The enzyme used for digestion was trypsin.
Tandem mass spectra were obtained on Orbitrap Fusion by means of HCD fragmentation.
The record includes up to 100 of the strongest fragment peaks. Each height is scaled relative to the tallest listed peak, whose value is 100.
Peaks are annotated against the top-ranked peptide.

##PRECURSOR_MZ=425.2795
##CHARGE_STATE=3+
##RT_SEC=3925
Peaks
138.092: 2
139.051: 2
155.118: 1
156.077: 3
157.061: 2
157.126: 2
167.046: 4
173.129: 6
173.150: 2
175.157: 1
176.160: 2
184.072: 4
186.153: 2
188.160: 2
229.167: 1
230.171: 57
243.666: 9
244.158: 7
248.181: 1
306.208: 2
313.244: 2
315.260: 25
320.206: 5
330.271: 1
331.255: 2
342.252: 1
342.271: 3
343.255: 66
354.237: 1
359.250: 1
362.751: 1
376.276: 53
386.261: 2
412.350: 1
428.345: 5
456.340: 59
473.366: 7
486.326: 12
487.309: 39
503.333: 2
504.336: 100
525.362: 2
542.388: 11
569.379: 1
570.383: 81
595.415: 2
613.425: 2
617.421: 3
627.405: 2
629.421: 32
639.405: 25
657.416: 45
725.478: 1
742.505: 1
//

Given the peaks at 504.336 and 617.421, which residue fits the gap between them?
The spacing comes out at 113.085. That corresponds to leucine or isoleucine (L/I), residue mass 113.084.

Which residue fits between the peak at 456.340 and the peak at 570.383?
With a residue mass of 114.043, asparagine (N) matches the gap of 114.043.

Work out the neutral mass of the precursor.
The value is 1272.817 Da, the product of (m/z − 1.00728) and 3.

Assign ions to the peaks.
376.276 y1
504.336 y2
617.421 y3
343.255 b1
456.340 b2
570.383 b3
657.416 b4
359.250 y1-NH3
486.326 y2-H2O
487.309 y2-NH3
244.158 y2-NH3^2
639.405 b4-H2O
315.260 a1
428.345 a2
542.388 a3
629.421 a4
230.171 tag ion

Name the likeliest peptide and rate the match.
[+229.1629]-ILNSIQK[+229.1629], probability 90%

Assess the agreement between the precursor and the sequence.
The mass error is -0.3 ppm, as the calculated m/z is 425.2796.

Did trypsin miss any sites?
No missed sites.

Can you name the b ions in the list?
b1, b2, b3 and b4.